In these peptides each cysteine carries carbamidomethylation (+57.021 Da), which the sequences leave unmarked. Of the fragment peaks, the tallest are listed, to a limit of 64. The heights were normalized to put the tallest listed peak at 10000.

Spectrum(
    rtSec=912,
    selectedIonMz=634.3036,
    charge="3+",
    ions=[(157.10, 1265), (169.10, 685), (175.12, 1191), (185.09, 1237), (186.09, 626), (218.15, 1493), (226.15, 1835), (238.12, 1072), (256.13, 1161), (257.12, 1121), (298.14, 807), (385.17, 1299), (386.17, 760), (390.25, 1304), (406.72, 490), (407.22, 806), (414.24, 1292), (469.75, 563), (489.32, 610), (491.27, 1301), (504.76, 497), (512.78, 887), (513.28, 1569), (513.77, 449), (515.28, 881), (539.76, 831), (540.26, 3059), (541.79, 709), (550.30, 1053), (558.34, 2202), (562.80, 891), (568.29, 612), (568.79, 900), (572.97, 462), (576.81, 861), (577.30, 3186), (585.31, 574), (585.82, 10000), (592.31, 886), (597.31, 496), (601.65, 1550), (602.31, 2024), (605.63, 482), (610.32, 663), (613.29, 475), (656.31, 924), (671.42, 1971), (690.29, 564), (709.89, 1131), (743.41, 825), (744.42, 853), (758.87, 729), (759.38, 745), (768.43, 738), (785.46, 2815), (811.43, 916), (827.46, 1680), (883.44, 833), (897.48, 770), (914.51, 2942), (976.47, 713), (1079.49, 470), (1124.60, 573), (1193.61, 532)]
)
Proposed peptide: SPAEPKS(+79.97)PAEPKSPAEAK, high
Modifications: phosphorylation on S7 | Molecular formula: C79H130N21O31P | Calculated mass: 1899.8979 Da | Mass error: -4.7 ppm | Matched intensity: 31% | Bonds covered: 9 of 17 | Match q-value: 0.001 | Species: Mus musculus | Residues whose order the peaks leave open: S1-P2, P5-K6, P8-E10, P11-K12, P14-E16, A17-K18
Peak annotations:
ion	m/z
a2	157.10
b2	185.09
y2	218.15
b3-H2O	238.12
b3	256.13
internal-PAE	298.14
b4	385.17
y8^2	414.24
y9-H2O^2	469.75
y5	515.28
y11^2	562.80
b6-H2O	592.31
y12-H3PO4^2	597.31
p-H3PO4^3	601.65
y6	602.31
b6	610.32
internal-PAEPKS(+79.97)	690.29
y14-H3PO4^2	709.89
y14^2	758.87
y14^2 iso1	759.38
y8	827.46
b10-H3PO4	976.47
y11	1124.60
y12-H3PO4	1193.61

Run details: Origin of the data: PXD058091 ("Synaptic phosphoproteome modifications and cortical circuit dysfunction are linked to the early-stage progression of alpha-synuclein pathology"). The sample originates from Mus musculus. Recorded for this sample: strain: C57; material: sensorimotor cortex homogenate; treatment: monomeric alpha-synuclein (control); time: 3 months post-injection; extract: phosphopeptide enrichment (PolyMAC). The proteins underwent trypsin digestion. MS instrument: Orbitrap Fusion Lumos | fragmentation: HCD.